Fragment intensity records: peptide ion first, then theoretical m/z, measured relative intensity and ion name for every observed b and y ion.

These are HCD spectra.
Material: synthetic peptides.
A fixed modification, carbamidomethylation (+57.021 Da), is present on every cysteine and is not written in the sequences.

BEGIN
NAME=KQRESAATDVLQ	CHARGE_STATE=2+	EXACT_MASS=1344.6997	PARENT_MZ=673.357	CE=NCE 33
#m/z|I(rel)|annotation
147.076|0.51|y1
257.161|0.01|b2
260.160|0.24|y2
350.690|0.01|b6++
386.209|0.03|b7++
413.262|0.01|b3
436.733|0.05|b8++
494.246|1.00|b9++
543.781|0.69|b10++
600.323|0.25|b11++
609.310|0.03|y11++
629.337|0.02|b5
700.374|0.03|b6
771.411|0.06|b7
872.458|0.02|b8
987.485|0.34|b9
1086.554|0.17|b10
1199.638|0.09|b11
1217.612|0.01|y11
END

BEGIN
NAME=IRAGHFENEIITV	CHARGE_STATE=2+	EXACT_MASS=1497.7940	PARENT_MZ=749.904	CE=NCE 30
#m/z|I(rel)|annotation
110.071|0.01|imm H
118.086|0.01|y1
219.134|0.15|y2
270.192|0.01|b2
332.218|0.02|y3
341.693|0.01|b6++
406.214|0.02|b7++
463.236|0.10|b8++
527.757|1.00|b9++
535.310|0.04|b5
584.299|0.48|b10++
640.841|0.12|b11++
682.378|0.08|b6
691.365|0.05|b12++
811.421|0.03|b7
925.464|0.02|b8
1054.506|0.13|b9
1167.591|0.13|b10
1280.675|0.08|b11
END

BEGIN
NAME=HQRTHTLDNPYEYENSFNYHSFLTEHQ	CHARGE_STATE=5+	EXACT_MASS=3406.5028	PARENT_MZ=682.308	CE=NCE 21
#m/z|I(rel)|annotation
147.076|0.01|y1
266.125|0.01|b2
284.135|0.02|y2
368.516|0.03|b9+++
400.867|0.08|b10+++
413.178|0.01|y3
455.222|0.04|b11+++
495.249|0.01|b8++
498.236|0.12|b12+++
514.226|0.02|y4
541.911|0.01|y13+++
552.271|0.90|b9++
552.590|0.01|b13+++
581.270|0.01|y9++
584.925|0.01|y14+++
595.604|0.03|b14+++
600.797|0.06|b10++
627.310|0.01|y5
633.619|0.04|b15+++
638.291|0.04|y10++
639.280|0.10|y15+++
660.332|0.01|b5
662.629|0.02|b16+++
682.329|1.00|b11++
711.826|0.07|y11++
746.850|0.44|b12++
755.341|0.10|y12++
768.999|0.01|y18+++
774.378|0.01|y6
812.363|0.27|y13++
828.382|0.09|b13++
861.410|0.02|y7
874.464|0.01|b7
876.884|0.13|y14++
892.903|0.03|b14++
958.416|0.22|y15++
989.491|0.01|b8
998.469|0.01|y8
1022.937|0.20|y16++
1103.534|0.01|b9
1104.469|0.01|y17++
1161.532|0.01|y9
1275.575|0.01|y10
END

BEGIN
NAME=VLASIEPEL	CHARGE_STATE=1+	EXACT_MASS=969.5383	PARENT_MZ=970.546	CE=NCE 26
#m/z|I(rel)|annotation
132.102|0.01|y1
213.160|0.06|b2
261.145|0.08|y2
284.197|0.08|b3
358.197|1.00|y3
371.229|0.18|b4
484.313|0.17|b5
487.240|0.29|y4
600.324|0.02|y5
613.356|0.59|b6
687.356|0.04|y6
710.408|0.03|b7
758.393|0.04|y7
839.451|0.06|b8
871.477|0.01|y8
END

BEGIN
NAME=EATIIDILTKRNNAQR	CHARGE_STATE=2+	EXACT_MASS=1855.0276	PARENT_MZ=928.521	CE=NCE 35
#m/z|I(rel)|annotation
175.119|0.22|y1
201.087|0.07|b2
302.135|0.19|b3
303.178|0.02|y2
374.215|0.03|y3
415.219|0.09|b4
488.258|0.03|y4
494.276|0.02|y8++
528.303|0.03|b5
550.818|0.03|y9++
602.300|0.08|y5
607.360|1.00|y10++
643.330|0.06|b6
664.873|0.06|y11++
721.415|0.02|y12++
756.414|0.02|b7
758.402|0.02|y6
777.957|0.04|y13++
828.481|0.03|y14++
841.465|0.01|b15++
864.000|0.13|y15++
886.497|0.02|y7
987.544|0.02|y8
1100.628|0.03|y9
1254.742|0.01|b11
1328.739|0.02|y11
1441.823|0.01|y12
1681.923|0.04|b15
END

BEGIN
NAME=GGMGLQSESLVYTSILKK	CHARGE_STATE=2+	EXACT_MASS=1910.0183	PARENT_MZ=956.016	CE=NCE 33
#m/z|I(rel)|annotation
147.113|0.14|y1
246.091|0.13|b3
275.208|0.37|y2
303.112|0.68|b4
388.292|0.39|y3
416.196|0.45|b5
501.376|0.17|y4
544.255|0.16|b6
576.355|0.02|y10++
588.408|0.39|y5
631.287|0.06|b7
689.456|0.42|y6
748.422|0.07|y13++
760.329|0.03|b8
804.964|0.03|y14++
833.475|0.13|y15++
852.519|0.85|y7
898.995|0.07|y16++
951.587|0.58|y8
960.445|0.03|b10
1059.514|0.08|b11
1064.671|0.28|y9
1151.703|0.67|y10
1280.746|0.39|y11
1367.778|1.00|y12
1495.837|0.37|y13
1608.921|0.02|y14
END

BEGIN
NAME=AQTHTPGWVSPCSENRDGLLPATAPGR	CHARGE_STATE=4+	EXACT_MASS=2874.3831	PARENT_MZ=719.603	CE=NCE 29
#m/z|I(rel)|annotation
175.119|0.10|y1
329.193|0.15|y3
335.188|0.78|y7++
391.730|0.03|y8++
400.230|0.08|y4
438.210|0.05|b4
440.209|0.17|b8++
489.743|0.08|b9++
501.278|0.30|y5
533.259|0.14|b10++
539.257|0.28|b5
572.315|0.19|y6
604.300|0.31|y17+++
633.311|0.05|y18+++
669.368|1.00|y7
693.331|0.08|b7
698.653|0.04|b19+++
733.889|0.06|y14++
777.405|0.08|y15++
857.420|0.12|y16++
879.411|0.25|b8
905.947|0.87|y17++
949.463|0.37|y18++
952.557|0.09|y10
962.424|0.06|b17++
978.479|0.14|b9
990.935|0.07|b18++
998.997|0.07|y19++
1047.477|0.38|b19++
1065.511|0.12|b10
1104.019|0.23|b20++
END

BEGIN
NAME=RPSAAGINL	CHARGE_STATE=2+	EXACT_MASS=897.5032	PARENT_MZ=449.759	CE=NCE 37
#m/z|I(rel)|annotation
132.102|0.11|y1
242.137|0.02|b5++
246.145|0.07|y2
254.161|0.02|b2
270.648|0.02|b6++
341.193|0.01|b3
412.230|0.07|b4
483.267|0.09|b5
540.289|1.00|b6
653.373|0.19|b7
767.416|0.12|b8
END